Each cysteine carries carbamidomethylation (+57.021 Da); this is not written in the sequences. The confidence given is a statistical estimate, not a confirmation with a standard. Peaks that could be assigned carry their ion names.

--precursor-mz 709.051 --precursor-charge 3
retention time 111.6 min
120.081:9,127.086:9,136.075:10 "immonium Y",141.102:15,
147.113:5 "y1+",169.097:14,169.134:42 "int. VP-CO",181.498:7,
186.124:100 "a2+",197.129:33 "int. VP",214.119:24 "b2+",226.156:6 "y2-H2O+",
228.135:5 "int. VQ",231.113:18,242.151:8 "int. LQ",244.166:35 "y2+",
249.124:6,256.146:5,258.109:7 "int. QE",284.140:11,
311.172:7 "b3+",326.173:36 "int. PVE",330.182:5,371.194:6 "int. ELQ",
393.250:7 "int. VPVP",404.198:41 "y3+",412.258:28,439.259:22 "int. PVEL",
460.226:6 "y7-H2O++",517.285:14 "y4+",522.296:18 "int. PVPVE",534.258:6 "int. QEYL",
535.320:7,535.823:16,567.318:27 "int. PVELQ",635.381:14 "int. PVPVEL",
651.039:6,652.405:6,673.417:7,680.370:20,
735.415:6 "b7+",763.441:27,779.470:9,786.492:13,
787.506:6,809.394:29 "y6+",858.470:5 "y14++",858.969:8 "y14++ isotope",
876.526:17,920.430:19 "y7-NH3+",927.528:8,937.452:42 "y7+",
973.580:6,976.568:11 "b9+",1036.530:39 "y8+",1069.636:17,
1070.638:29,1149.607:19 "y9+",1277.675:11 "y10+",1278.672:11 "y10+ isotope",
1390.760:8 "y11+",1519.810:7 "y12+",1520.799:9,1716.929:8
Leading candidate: NVPVPVELQIVQEYLCPK, probability 0.99
PTMs: only the fixed ones; Bonds covered: 14 of 17; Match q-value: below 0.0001; Source protein: Alveolin domain containing intermediate filament IMC4 (ALV4, A0A125YPZ0); Protein positions: 250-267; Species: Toxoplasma gondii; Observed mass: 2124.131 Da; Residues whose order the peaks leave open: N1-V2, P5-V6, E13-Y14

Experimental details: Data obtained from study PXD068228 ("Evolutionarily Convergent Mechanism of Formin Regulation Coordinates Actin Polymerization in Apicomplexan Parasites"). Taxonomy: Toxoplasma gondii ME49. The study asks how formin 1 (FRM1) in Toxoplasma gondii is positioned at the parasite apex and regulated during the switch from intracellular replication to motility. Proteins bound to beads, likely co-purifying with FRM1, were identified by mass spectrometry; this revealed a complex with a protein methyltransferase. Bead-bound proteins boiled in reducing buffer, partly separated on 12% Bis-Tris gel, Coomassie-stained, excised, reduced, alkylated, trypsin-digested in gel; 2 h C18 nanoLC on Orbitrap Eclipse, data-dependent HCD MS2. The sample: strain: ME49; extract: in-gel tryptic digest. Proteolysis: trypsin. For these measurements the instrument was Orbitrap Eclipse.